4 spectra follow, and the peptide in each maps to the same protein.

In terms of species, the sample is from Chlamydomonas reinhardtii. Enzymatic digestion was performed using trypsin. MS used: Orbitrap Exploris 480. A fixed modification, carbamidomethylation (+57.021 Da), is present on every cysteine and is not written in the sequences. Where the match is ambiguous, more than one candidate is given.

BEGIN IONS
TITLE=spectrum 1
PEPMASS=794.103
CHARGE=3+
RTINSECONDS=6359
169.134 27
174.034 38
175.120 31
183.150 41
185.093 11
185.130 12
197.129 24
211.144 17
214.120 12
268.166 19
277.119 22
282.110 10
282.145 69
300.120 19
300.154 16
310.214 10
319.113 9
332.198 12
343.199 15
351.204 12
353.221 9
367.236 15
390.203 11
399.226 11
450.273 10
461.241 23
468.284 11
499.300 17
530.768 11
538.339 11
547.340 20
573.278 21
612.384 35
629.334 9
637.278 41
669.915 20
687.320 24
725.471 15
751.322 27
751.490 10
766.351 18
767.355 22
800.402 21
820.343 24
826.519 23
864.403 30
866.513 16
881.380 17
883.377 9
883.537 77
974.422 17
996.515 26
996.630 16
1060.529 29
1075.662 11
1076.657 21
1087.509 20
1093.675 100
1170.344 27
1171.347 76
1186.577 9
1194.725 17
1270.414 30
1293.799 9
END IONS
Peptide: VNSDFQEPGLVTPLGTLLRPLN - 0.99
Fragment ions: 214.120 b2 | 268.166 internal-PGL | 343.199 y3 | 367.236 internal-PGLV | 468.284 internal-PGLVT | 499.300 y4 | 538.339 y10-H2O++ | 547.340 y10++ | 612.384 y5 | 725.471 y6 | 820.343 b7 | 826.519 y7 | 866.513 y8-NH3 | 883.537 y8 | 974.422 b9 | 996.630 y9 | 1075.662 y10-H2O | 1076.657 y10-NH3 | 1087.509 b10 | 1093.675 y10 | 1186.577 b11 | 1194.725 y11 | 1293.799 y12

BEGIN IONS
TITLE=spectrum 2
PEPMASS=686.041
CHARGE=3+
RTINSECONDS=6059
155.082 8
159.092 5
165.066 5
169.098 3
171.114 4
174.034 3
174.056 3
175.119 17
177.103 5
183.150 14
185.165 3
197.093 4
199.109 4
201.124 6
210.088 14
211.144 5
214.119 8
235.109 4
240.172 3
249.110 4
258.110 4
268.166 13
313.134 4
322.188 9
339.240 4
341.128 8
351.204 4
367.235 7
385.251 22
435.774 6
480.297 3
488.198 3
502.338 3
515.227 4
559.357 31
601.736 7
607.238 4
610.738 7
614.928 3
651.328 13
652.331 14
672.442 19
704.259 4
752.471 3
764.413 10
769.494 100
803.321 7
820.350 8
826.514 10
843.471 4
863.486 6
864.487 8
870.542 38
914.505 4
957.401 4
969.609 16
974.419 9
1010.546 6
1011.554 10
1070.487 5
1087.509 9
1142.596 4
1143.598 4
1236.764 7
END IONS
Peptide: VNSDFQEPGLVTPLGTLLR - 0.99
Fragment ions: 155.082 internal-PG | 171.114 internal-GL | 175.119 y1 | 183.150 internal-PL-CO | 197.093 b2-NH3 | 199.109 internal-TP | 201.124 internal-VT | 211.144 internal-PL | 214.119 b2 | 258.110 internal-QE | 268.166 internal-PGL | 367.235 internal-PGLV | 385.251 y7++ | 435.774 y8++ | 502.338 y4 | 559.357 y5 | 672.442 y6 | 752.471 y7-NH3 | 769.494 y7 | 803.321 b7-NH3 | 820.350 b7 | 870.542 y8 | 957.401 b9-NH3 | 969.609 y9 | 974.419 b9 | 1070.487 b10-NH3 | 1087.509 b10 | 1236.764 y12

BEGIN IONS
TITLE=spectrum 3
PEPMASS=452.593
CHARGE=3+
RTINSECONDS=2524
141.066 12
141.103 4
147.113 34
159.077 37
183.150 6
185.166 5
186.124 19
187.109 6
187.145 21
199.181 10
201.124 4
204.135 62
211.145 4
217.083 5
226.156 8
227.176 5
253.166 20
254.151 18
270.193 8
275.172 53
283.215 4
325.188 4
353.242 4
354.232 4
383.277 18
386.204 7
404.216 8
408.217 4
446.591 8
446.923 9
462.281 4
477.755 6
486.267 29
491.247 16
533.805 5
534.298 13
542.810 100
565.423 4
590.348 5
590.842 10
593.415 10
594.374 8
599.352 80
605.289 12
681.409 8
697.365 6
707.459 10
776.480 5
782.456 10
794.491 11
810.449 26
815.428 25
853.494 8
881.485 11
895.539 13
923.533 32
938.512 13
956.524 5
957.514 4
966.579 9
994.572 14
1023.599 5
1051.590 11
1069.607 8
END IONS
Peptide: GTLLRPLNSEAGK - 0.99
Fragment ions: 141.066 b2-H2O | 147.113 y1 | 159.077 b2 | 183.150 internal-PL-CO | 186.124 y2-H2O | 187.109 y2-NH3 | 199.181 internal-LL-CO | 204.135 y2 | 211.145 internal-PL | 217.083 internal-SE | 227.176 internal-LL | 254.151 b3-H2O | 270.193 internal-LR | 275.172 y3 | 325.188 internal-PLN | 383.277 internal-LLR | 386.204 y4-H2O | 404.216 y4 | 408.217 y8++ | 446.591 precursor-H2O+++ | 446.923 precursor-NH3+++ | 477.755 y9-NH3++ | 486.267 y9++ | 491.247 y5 | 533.805 y10-H2O++ | 534.298 y10-NH3++ | 542.810 y10++ | 590.348 y11-H2O++ | 590.842 y11-NH3++ | 599.352 y11++ | 605.289 y6 | 815.428 y8

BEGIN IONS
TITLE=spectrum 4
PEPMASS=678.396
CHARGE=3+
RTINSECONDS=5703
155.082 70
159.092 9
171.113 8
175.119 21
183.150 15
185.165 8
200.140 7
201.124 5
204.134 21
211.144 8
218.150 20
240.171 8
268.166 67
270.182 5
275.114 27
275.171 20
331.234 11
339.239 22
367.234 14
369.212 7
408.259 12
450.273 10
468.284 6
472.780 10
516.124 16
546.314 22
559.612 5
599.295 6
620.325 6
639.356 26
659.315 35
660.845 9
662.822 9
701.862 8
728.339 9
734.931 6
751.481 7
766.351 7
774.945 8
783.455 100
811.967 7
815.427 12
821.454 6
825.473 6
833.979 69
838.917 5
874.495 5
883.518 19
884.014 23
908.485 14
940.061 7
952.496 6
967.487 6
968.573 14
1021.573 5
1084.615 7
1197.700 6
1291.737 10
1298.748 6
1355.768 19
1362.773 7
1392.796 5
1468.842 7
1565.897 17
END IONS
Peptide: PGLVTPLGTLLRPLNSEAGK - 0.99
Fragment ions: 155.082 b2 | 171.113 internal-GL | 183.150 internal-PL-CO | 201.124 internal-VT | 204.134 y2 | 211.144 internal-PL | 240.171 a3 | 268.166 b3 | 270.182 internal-GLV | 275.171 y3 | 339.239 a4 | 367.234 b4 | 369.212 internal-TPLG | 450.273 b5-H2O | 468.284 b5 | 734.931 y14++ | 774.945 y15-NH3++ | 783.455 y15++ | 815.427 y8 | 825.473 y16-NH3++ | 833.979 y16++ | 883.518 y17++ | 884.014 y17++ iso1 | 940.061 y18++ | 968.573 y19++ | 1084.615 y10 | 1197.700 y11 | 1298.748 y12 | 1355.768 y13 | 1468.842 y14 | 1565.897 y15

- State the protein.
  Photosystem II reaction center protein H (psbH, P22666).

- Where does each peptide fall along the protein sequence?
  VNSDFQEPGLVTPLGTLLR (13-31), VNSDFQEPGLVTPLGTLLRPLN (13-34), PGLVTPLGTLLRPLNSEAGK (20-39), GTLLRPLNSEAGK (27-39).

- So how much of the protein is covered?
  31% coverage, from 27 of 88 residues.